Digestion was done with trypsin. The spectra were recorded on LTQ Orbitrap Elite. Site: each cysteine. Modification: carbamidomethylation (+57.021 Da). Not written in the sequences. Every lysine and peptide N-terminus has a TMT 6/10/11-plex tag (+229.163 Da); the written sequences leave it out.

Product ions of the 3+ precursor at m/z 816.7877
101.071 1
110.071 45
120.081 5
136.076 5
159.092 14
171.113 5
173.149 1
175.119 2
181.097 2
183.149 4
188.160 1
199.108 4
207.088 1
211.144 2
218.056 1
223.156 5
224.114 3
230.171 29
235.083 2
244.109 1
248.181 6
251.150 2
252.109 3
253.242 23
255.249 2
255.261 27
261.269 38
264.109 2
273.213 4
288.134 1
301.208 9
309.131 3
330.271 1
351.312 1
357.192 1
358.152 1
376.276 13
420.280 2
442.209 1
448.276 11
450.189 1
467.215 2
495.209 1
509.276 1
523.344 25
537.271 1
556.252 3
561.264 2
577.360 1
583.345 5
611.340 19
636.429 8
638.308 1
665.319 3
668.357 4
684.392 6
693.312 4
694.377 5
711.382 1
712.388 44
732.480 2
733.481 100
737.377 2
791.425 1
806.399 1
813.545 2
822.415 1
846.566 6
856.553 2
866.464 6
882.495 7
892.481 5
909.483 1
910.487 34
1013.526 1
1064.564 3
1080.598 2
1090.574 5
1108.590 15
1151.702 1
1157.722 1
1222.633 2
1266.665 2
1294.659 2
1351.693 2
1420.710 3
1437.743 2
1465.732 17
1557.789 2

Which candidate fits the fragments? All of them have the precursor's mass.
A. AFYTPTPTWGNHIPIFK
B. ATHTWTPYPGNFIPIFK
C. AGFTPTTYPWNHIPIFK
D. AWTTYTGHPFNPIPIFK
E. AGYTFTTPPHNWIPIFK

Option A. In terms of matched b and y ions, the counts are 14 for A, 6 for B, 8 for C, 6 for D and 6 for E.

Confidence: 0.99
Marked peaks:
  376.28 y1
  523.34 y2
  636.43 y3
  733.48 y4
  846.57 y5
  301.21 b1
  448.28 b2
  611.34 b3
  712.39 b4
  910.49 b6
  1108.59 b8
  1294.66 b9
  1351.69 b10
  1465.73 b11
  694.38 b4-H2O
  791.43 b5-H2O
  892.48 b6-H2O
  1090.57 b8-H2O
  273.21 a1
  420.28 a2
  583.35 a3
  684.39 a4
  882.50 a6
  1080.60 a8
  1266.67 a9
  1437.74 a11
  171.11 internal TP-CO
  181.10 internal TP-H2O
  183.15 internal IP-CO
  199.11 internal TP
  211.14 internal IP
  223.16 internal HI-CO
  224.11 internal NH-CO
  244.11 internal WG
  251.15 internal HI
  252.11 internal NH
  288.13 internal TW
  309.13 internal GNH
  358.15 internal WGN
  442.21 internal PTWG
  495.21 internal WGNH
  556.25 internal PTWGN
  693.31 internal PTWGNH
  110.07 imm. H
  120.08 imm. F
  136.08 imm. Y
  159.09 imm. W
  230.17 intact tag